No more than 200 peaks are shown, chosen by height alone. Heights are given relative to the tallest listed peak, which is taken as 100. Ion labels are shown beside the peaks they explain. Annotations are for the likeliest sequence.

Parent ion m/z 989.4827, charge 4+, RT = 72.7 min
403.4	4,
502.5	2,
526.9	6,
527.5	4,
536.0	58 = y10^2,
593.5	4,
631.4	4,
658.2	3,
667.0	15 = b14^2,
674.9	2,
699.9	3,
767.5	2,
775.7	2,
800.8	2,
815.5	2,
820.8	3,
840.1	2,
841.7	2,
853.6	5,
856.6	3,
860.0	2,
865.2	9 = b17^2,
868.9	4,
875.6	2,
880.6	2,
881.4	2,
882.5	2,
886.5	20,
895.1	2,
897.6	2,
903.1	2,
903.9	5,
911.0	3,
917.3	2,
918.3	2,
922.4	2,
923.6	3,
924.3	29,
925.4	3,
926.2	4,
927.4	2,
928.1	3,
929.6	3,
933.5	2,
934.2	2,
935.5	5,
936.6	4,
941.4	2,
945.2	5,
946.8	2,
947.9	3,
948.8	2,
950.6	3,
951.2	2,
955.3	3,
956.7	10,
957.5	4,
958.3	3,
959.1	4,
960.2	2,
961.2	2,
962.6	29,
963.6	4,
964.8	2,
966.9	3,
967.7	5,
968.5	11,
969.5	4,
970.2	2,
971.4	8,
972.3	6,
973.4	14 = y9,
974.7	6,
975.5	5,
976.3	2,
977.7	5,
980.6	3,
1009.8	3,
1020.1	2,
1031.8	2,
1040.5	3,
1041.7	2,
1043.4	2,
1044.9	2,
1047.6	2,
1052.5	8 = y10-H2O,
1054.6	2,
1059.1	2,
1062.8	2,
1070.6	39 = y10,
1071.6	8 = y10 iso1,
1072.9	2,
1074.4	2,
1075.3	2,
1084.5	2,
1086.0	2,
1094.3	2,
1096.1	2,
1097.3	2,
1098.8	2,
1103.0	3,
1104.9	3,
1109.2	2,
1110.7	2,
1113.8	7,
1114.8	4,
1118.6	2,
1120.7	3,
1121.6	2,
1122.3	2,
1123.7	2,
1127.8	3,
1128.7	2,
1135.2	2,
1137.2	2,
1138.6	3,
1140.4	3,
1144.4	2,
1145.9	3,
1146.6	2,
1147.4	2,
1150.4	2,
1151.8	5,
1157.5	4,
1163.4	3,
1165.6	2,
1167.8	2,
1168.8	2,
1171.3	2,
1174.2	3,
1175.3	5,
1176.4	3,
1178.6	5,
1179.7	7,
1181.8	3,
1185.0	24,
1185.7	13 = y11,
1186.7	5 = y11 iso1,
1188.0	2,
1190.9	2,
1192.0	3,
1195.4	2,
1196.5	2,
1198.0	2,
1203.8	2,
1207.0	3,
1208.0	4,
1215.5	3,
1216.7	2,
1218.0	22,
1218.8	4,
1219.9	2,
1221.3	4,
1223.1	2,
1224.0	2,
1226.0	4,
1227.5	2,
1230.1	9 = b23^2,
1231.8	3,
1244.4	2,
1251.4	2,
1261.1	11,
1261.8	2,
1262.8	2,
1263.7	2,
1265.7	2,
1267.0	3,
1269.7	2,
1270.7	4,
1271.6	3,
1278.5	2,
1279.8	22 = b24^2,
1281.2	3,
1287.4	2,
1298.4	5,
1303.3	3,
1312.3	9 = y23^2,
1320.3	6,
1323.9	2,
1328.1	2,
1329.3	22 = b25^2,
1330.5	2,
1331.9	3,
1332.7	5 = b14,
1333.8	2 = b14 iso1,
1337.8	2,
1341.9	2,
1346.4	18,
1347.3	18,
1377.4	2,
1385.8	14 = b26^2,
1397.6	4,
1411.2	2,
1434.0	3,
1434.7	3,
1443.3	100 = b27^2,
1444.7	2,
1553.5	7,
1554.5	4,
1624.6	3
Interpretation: NTTSVQATGSKGEAPLWNEEDGWVVLDPPSDTAVVER
Reliability: 90%
Mods: none
Bond coverage: 8 of 36

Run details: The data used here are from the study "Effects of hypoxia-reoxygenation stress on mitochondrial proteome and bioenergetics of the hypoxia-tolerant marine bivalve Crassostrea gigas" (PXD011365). Sample: Magallana gigas. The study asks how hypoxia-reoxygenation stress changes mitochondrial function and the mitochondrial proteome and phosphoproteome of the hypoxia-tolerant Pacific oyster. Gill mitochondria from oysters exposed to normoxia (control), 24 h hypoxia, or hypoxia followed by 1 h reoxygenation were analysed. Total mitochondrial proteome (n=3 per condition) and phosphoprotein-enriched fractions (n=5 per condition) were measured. The sample was digested using trypsin. The experiment used CID for fragmentation. Expect fragment mass errors of up to 0.5 m/z.